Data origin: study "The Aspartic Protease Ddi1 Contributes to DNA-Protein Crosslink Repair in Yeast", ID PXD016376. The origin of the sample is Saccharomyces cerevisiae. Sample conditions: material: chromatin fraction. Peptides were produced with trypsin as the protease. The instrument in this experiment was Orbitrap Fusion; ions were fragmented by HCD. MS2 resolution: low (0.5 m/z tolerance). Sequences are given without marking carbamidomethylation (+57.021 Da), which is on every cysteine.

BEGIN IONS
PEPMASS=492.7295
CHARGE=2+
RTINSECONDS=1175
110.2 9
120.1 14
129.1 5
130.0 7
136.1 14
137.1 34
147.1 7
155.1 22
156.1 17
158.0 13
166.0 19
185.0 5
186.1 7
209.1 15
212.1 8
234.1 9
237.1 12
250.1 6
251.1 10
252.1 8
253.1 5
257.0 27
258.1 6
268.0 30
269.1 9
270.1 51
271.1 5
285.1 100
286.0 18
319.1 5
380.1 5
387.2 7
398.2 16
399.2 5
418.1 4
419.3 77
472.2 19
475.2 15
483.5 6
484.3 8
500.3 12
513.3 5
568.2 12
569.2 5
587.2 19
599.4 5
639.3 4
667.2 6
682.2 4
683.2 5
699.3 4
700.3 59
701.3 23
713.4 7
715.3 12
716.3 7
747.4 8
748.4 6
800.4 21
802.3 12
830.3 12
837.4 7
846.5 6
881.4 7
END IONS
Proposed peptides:
  FHLDSDDK(+8.01) (confident, 99%)
Chemical formula: C36[13C]6H61N9[15N]2O16
Precursor mass error: +0.5 ppm
Intensity explained: 56%
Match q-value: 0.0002
Protein's organism: Saccharomyces cerevisiae
Precursor neutral mass: 983.444 Da
Order taken from the database: S5-D6
Fragment ions:
- 137.1: y1-18
- 155.1: y1
- 257.0: a2
- 270.1: y2
- 285.1: b2
- 380.1: b3-18
- 398.2: b3
- 399.2: b3 M+1
- 419.3: y7(2+)
- 472.2: y4
- 513.3: b4
- 587.2: y5
- 682.2: y6-18
- 683.2: y6-17
- 700.3: y6
- 701.3: y6 M+1
- 715.3: b6
- 716.3: b6 M+1
- 802.3: a7
- 830.3: b7
- 837.4: y7